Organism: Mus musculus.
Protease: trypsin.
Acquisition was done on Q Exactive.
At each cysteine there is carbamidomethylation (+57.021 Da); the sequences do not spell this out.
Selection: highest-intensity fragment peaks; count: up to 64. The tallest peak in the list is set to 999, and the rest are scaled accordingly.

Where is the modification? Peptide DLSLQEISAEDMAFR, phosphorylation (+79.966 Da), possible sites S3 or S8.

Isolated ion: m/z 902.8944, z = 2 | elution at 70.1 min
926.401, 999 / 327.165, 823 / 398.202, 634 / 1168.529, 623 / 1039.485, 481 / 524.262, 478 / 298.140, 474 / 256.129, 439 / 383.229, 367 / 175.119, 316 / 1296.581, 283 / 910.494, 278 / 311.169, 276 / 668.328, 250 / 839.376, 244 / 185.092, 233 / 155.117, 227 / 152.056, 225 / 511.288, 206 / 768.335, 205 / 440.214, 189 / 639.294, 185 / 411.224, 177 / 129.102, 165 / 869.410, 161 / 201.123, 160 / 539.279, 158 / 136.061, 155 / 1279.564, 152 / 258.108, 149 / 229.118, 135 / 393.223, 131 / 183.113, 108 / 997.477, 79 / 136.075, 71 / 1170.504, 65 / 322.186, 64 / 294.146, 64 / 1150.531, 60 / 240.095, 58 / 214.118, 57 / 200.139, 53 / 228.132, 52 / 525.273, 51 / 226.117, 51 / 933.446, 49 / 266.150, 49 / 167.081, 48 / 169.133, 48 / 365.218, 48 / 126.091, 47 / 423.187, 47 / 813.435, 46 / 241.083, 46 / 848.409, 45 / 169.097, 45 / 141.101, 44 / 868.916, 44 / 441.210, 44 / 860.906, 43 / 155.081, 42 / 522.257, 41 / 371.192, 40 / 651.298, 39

The peptide is DLS(ph)LQEISAEDMAFR, with the modification on S3. Ion(s) y8 at 926.401, y9 at 1039.485 and y10 at 1168.529: match for S3, no match for S8.

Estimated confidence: 99%
Peak labels: 175.119 is y1, 201.123 is a2, 229.118 is b2, 240.095 is QE-H2O internal, 258.108 is QE internal, 298.140 is b3-H3PO4, 322.186 is y2, 371.192 is LQE internal, 393.223 is y3, 411.224 is b4-H3PO4, 524.262 is y4, 539.279 is b5-H3PO4, 639.294 is y5, 668.328 is b6-H3PO4, 768.335 is y6, 839.376 is y7, 926.401 is y8, 1039.485 is y9, 1150.531 is y10-H2O, 1168.529 is y10, 1279.564 is y11-NH3, 1296.581 is y11